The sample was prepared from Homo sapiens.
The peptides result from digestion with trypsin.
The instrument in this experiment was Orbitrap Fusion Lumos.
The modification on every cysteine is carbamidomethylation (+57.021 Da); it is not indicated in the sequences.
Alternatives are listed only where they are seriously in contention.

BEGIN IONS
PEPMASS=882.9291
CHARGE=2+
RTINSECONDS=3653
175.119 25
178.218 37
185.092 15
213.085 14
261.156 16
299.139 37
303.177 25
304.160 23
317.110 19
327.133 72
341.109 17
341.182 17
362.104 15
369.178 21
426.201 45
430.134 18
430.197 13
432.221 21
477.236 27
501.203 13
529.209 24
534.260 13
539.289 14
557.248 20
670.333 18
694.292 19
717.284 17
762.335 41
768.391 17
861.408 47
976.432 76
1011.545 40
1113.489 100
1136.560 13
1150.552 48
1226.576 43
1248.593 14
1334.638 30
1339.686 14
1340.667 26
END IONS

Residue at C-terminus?
Arginine, i.e. R.

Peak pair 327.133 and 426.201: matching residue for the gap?
The spacing comes out at 99.068. That corresponds to valine (V), residue mass 99.068.

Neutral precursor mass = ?
1763.844 Da. Working: subtract the proton mass 1.00728 from the m/z, then multiply by 2.

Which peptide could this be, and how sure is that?
YYVLLHDVSAGDEQR
Estimated confidence: 0.99

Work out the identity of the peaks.
175.12	y1
303.18	y2
432.22	y3
762.34	y7
861.41	y8
976.43	y9
1113.49	y10
557.25	y10^2
1226.58	y11
670.33	y12^2
327.13	b2
426.20	b3
539.29	b4
299.14	a2

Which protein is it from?
Trafficking protein particle complex subunit 8 (TRAPPC8, Q9Y2L5), residues 192 to 206.

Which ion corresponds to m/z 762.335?
At m/z 762.335: y7, corresponding to the last 7 residues (SAGDEQR), charge 1+.

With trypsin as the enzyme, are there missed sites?
Count: 0.

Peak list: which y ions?
y1, y2, y3, y7, y8, y9, y10, y11 and y12.